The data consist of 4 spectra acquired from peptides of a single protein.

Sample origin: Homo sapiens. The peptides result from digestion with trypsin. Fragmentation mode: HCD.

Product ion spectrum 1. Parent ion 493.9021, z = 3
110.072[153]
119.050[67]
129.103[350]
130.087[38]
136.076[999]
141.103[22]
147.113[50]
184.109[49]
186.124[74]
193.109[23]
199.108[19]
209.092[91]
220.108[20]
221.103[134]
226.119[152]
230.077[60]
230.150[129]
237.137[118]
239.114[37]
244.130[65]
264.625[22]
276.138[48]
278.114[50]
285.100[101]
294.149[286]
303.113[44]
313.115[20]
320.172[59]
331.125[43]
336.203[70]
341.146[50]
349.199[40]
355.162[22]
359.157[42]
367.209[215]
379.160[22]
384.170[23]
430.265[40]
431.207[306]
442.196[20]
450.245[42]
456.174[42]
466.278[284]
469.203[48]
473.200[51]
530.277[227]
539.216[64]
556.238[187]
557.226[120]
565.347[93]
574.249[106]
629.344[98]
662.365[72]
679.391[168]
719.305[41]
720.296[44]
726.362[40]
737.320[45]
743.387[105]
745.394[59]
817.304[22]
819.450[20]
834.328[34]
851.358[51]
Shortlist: {"DKDNTYNVVHM[Oxidation]K": "firm"}
Ion assignments: 147.113 [y1] | 294.149 [y2] | 431.207 [y3] | 530.277 [y4] | 629.344 [y5] | 743.387 [y6] | 244.130 [b2] | 359.157 [b3] | 473.200 [b4] | 574.249 [b5] | 737.320 [b6] | 851.358 [b7] | 129.103 [y1-H2O] | 130.087 [y1-NH3] | 230.150 [y2-CH4SO] | 276.138 [y2-H2O] | 367.209 [y3-CH4SO] | 466.278 [y4-CH4SO] | 565.347 [y5-CH4SO] | 679.391 [y6-CH4SO] | 726.362 [y6-NH3] | 226.119 [b2-H2O] | 341.146 [b3-H2O] | 456.174 [b4-NH3] | 556.238 [b5-H2O] | 557.226 [b5-NH3] | 719.305 [b6-H2O] | 834.328 [b7-NH3] | 230.077 [int(DN)] | 237.137 [int(VH)] | 278.114 [int(YN)] | 285.100 [int(HM[Oxidation])] | 313.115 [int(DNT-H2O)] | 331.125 [int(DNT)] | 336.203 [int(VVH)] | 379.160 [int(NTY)] | 384.170 [int(VHM[Oxidation])] | 450.245 [int(NVVH)] | 110.072 [imm. H] | 136.076 [imm. Y]

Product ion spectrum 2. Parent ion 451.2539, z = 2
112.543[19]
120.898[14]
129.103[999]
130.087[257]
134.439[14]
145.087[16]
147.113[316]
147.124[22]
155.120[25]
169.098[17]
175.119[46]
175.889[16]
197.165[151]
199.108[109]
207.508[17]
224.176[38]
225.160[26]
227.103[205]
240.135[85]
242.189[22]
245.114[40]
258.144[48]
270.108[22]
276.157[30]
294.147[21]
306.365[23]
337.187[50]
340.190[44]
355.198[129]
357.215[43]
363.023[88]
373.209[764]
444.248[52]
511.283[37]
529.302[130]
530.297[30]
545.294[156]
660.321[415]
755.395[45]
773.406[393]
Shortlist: {"KLDTAPEK": "firm"}
Ion assignments: 147.113 [y1] | 276.157 [y2] | 373.209 [y3] | 444.248 [y4] | 545.294 [y5] | 660.321 [y6] | 773.406 [y7] | 242.189 [b2] | 357.215 [b3] | 529.302 [b5] | 755.395 [b7] | 129.103 [y1-H2O] | 130.087 [y1-NH3] | 258.144 [y2-H2O] | 355.198 [y3-H2O] | 224.176 [b2-H2O] | 225.160 [b2-NH3] | 340.190 [b3-NH3] | 169.098 [int(AP)] | 199.108 [int(PE-CO)] | 227.103 [int(PE)]

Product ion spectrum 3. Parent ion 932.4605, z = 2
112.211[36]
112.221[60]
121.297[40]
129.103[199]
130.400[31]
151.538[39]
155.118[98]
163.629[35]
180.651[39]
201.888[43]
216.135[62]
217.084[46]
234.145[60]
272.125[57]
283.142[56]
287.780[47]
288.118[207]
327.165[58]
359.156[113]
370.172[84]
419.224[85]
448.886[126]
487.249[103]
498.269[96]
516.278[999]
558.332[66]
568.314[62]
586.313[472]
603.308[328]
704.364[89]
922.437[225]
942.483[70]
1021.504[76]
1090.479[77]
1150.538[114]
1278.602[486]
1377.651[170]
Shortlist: {"KSEAAVGAEVSMTSPGQSK": "firm"}
Ion assignments: 234.145 [y2] | 419.224 [y4] | 516.278 [y5] | 603.308 [y6] | 704.364 [y7] | 922.437 [y9] | 1021.504 [y10] | 1150.538 [y11] | 1278.602 [y13] | 1377.651 [y14] | 216.135 [b2] | 487.249 [b5] | 586.313 [b6] | 942.483 [b10] | 129.103 [y1-H2O] | 498.269 [y5-H2O] | 327.165 [b3-H2O] | 568.314 [b6-H2O] | 272.125 [int(EAA)] | 283.142 [int(PGQ)] | 288.118 [int(SEA)] | 359.156 [int(SEAA)] | 370.172 [int(SPGQ)]

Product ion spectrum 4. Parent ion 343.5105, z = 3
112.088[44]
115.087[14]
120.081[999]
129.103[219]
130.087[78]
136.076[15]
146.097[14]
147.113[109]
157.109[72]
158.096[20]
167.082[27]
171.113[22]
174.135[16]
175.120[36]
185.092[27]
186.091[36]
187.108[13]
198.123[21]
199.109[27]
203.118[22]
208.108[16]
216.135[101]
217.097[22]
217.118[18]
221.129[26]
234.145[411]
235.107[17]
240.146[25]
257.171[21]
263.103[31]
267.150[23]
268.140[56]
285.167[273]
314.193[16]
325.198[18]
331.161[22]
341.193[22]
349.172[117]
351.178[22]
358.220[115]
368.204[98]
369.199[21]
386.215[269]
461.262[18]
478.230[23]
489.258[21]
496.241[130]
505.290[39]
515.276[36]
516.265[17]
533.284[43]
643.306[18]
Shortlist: {"RQTFFDSK": "firm"}
Ion assignments: 147.113 [y1] | 234.145 [y2] | 349.172 [y3] | 496.241 [y4] | 643.306 [y5] | 285.167 [b2] | 386.215 [b3] | 533.284 [b4] | 129.103 [y1-H2O] | 130.087 [y1-NH3] | 216.135 [y2-H2O] | 217.118 [y2-NH3] | 331.161 [y3-H2O] | 478.230 [y4-H2O] | 268.140 [b2-NH3] | 368.204 [b3-H2O] | 515.276 [b4-H2O] | 257.171 [a2] | 358.220 [a3] | 505.290 [a4] | 235.107 [int(FD-CO)] | 263.103 [int(FD)] | 112.088 [imm. R-NH3] | 120.081 [imm. F]

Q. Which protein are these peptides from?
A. Dual specificity tyrosine-phosphorylation-regulated kinase 4 (DYRK4, Q9NR20).

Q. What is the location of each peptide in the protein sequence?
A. KLDTAPEK (72-79), DKDNTYNVVHMK (159-170), RQTFFDSK (334-341), KSEAAVGAEVSMTSPGQSK (488-506).

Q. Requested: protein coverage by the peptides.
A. 47 of its 520 residues (9%).